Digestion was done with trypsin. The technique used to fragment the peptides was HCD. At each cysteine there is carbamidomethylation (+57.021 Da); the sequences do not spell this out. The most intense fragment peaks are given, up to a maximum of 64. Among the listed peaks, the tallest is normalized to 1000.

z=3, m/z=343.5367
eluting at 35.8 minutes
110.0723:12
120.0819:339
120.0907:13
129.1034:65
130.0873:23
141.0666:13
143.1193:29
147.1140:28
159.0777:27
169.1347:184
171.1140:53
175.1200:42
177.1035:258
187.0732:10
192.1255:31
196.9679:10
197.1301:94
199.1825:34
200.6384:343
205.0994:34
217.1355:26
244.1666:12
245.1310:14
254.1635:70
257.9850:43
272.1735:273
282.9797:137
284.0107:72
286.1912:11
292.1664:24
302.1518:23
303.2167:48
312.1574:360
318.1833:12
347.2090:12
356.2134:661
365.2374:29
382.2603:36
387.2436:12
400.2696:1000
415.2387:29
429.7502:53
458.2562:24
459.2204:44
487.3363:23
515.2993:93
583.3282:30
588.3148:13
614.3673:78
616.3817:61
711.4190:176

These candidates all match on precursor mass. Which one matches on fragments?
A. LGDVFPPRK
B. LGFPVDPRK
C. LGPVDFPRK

Chosen: B (LGFPVDPRK).

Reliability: very high
Peak annotations:
147.1140: y1
303.2167: y2
400.2696: y3
200.6384: y3(2+)
515.2993: y4
614.3673: y5
711.4190: y6
356.2134: y6(2+)
429.7502: y7(2+)
458.2562: y8(2+)
171.1140: b2
318.1833: b3
415.2387: b4
129.1034: y1-H2O
130.0873: y1-NH3
286.1912: y2-NH3
382.2603: y3-H2O
192.1255: y3-NH3(2+)
347.2090: y6-H2O(2+)
143.1193: a2
387.2436: a4
169.1347: PV-CO internal
177.1035: GF-CO internal
197.1301: PV internal
205.0994: GF internal
217.1355: FP-CO internal
245.1310: FP internal
254.1635: PR internal
302.1518: GFP internal
312.1574: PVD internal
120.0819: imm(F)